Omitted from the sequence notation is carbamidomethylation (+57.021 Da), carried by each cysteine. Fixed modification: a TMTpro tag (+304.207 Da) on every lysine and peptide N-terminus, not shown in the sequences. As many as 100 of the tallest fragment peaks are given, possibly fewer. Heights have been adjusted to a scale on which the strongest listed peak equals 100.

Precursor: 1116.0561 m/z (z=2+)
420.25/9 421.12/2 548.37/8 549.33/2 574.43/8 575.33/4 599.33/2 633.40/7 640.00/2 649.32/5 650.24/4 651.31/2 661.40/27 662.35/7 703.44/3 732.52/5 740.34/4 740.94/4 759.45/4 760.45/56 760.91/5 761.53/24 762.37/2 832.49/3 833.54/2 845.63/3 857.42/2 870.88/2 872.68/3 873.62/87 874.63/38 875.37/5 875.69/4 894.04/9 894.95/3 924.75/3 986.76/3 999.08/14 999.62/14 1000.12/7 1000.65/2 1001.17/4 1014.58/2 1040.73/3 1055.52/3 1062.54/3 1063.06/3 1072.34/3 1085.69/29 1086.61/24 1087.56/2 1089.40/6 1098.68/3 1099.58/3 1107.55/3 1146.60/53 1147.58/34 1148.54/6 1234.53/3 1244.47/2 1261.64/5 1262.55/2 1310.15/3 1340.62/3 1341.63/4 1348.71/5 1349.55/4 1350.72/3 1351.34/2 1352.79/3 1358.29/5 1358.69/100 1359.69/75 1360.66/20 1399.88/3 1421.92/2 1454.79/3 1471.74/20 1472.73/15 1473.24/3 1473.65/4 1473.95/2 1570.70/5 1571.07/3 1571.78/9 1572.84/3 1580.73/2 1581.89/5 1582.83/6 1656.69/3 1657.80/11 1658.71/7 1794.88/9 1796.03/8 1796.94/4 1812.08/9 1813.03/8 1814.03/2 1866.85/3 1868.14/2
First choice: DQLVIPDGQEEEQEAAR
Match confidence: 99%
Calculated mass: 2230.1038 Da
Explained intensity: 71%
Cleavages seen: 10 of 16
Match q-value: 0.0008
Fragment assignments: y5 = 574.43, y6 = 703.44, y7 = 832.49, y10 = 1146.60, y11 = 1261.64, y12 = 1358.69, y13 = 1471.74, y16 = 1812.08, b1 = 420.25, b2 = 548.37, b3 = 661.40, b4 = 760.45, b5 = 873.62, b7 = 1085.69, b10 = 1399.88, b12 = 1657.80, y12-H2O = 1340.62, y12-NH3 = 1341.63, y13-NH3 = 1454.79, y16-NH3 = 1794.88, a3 = 633.40, a4 = 732.52, a5 = 845.63, b1 13C = 421.12, b2 13C = 549.33, y5 13C = 575.33, b3 13C = 662.35, y7 13C = 833.54, b5 13C = 874.63, b7 13C = 1086.61, y10 13C = 1147.58, y11 13C = 1262.55, y12 13C = 1359.69, y13 13C = 1472.73, b12 13C = 1658.71, y16-NH3 13C = 1796.03, y16 13C = 1813.03

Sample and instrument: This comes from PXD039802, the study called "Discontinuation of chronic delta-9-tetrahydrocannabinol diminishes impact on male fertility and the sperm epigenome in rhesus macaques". The biological source of the sample is Macaca mulatta. The sample: run type: fraction series; material: seminal fluid; mixed conditions: pre-THC, moderate THC, heavy THC and post-discontinuation samples plus pooled reference. For digestion, trypsin was used. Source instrument: Orbitrap Fusion. Fragment tolerance: 0.5 m/z.